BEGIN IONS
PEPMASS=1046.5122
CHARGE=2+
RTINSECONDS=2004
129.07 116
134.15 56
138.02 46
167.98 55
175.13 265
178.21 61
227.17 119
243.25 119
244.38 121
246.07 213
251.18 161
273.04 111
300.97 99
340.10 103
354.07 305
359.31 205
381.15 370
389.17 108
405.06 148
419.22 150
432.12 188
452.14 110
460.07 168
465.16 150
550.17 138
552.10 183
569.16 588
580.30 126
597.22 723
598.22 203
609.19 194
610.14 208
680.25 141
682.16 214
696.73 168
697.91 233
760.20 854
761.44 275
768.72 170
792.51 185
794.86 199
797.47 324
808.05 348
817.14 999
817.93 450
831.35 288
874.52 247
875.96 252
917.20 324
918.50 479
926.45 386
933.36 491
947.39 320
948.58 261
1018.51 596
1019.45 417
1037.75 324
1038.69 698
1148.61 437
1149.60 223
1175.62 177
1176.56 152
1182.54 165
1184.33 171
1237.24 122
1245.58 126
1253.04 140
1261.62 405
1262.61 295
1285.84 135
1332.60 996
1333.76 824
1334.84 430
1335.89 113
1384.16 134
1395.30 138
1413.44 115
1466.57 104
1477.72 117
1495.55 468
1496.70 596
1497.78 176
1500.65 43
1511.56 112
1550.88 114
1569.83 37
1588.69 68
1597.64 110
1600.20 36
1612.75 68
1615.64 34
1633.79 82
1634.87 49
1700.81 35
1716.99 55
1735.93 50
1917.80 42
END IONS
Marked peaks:
y_1: 175.13
y_2: 246.07
y_3: 359.31
a_5: 432.12
b_5: 460.07
a_6: 569.16
b_6: 597.22
b_6 13C: 598.22
y_5: 609.19
y_6: 680.25
b_7: 760.20
y_14^2 or y_7: 817.14
b_8: 831.35
y_15^2: 874.52
y_8: 918.50
b_9-H2O: 926.45
p-H2O^2: 1037.75
y_10: 1148.61
y_10 13C: 1149.60
y_11: 1261.62
y_11 13C: 1262.61
y_12: 1332.60
y_12 13C: 1333.76
y_13-H2O: 1477.72
y_13: 1495.55
y_14-NH3: 1615.64
b_18: 1917.80
Best hit: SGVTDHYALDDTHALHLAR
Probability correct: 99%
Modified residues: none; Formula: C90H138N28O30; Intensity explained: 44%; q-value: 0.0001; Residues the ladder does not order: S1-T4, T12-H13, L15-H16

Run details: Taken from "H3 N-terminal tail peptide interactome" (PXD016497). The sample comes from Xenopus laevis. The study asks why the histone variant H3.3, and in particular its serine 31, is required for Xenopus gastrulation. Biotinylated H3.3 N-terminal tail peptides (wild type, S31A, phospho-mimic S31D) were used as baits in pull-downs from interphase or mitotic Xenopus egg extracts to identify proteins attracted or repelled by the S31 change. Sample details: material: egg extract; extract: biotinylated H3.3 N-terminal tail peptide pull-down, streptavidin beads. Cleaved with trypsin. Mass spectrometer: Orbitrap Fusion. Fragmentation method: HCD. Fragments were measured at unit resolution, so match them within 0.5 m/z.